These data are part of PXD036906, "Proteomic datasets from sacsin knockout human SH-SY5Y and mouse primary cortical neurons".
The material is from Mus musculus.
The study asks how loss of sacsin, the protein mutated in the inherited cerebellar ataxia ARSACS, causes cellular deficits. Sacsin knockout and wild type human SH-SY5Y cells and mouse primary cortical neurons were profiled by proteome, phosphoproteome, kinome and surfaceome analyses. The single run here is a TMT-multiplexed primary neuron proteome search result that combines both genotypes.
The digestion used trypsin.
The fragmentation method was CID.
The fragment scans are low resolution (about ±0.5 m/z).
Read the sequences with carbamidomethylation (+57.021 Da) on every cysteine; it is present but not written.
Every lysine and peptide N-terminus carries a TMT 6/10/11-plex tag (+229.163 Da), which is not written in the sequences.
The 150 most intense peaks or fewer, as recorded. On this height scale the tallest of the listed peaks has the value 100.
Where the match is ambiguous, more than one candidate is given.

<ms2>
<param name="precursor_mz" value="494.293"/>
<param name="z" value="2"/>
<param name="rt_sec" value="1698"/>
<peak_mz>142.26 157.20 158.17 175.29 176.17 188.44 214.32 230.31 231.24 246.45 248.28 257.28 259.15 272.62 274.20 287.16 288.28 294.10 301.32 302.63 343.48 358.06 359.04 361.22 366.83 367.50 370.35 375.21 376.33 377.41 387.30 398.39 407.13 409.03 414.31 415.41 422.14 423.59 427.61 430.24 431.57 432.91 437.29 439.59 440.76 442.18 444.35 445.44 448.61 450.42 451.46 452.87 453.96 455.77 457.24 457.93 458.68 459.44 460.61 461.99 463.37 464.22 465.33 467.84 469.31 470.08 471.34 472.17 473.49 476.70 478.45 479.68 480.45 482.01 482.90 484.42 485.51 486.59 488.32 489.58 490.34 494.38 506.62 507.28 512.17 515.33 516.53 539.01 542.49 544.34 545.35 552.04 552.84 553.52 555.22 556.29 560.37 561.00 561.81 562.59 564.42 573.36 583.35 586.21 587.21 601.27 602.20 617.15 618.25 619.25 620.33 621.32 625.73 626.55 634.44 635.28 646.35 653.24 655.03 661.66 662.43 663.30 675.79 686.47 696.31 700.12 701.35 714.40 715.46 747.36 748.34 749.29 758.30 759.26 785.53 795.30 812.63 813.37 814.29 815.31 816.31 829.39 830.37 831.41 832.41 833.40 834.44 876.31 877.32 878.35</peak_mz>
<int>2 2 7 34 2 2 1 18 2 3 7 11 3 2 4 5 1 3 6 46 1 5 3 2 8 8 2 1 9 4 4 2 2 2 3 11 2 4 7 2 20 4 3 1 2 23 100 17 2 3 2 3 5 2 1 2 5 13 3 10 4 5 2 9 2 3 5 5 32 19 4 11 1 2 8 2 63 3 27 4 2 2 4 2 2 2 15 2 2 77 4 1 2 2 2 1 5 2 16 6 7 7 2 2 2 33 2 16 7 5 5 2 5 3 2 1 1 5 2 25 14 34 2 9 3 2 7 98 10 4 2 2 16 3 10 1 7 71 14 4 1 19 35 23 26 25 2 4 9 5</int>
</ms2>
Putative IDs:
1. GQEGLVR	99%
Modifications: only the fixed ones | Chemical formula: C39[13C]4H75N12[15N]O13 | Calculated monoisotopic mass: 986.5712 Da | Explained intensity: 39% | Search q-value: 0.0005 | Protein: CST complex subunit CTC1 (Ctc1, Q5SUQ9) | Species: Mus musculus | Residues the ladder does not order: none
Identified fragments: 444.35 (y4); 714.40 (b5); 544.34 (b3); 813.37 (b6); 485.51 (prec-18^2+); 175.29 (y1); 601.27 (b4); 445.44 (y4 iso1); 814.29 (b6 iso1); 257.28 (y2-17); 415.41 (b2); 715.46 (b5 iso1); 701.35 (y6); 545.35 (b3 iso1); 274.20 (y2); 259.15 (a1); 602.20 (b4 iso1)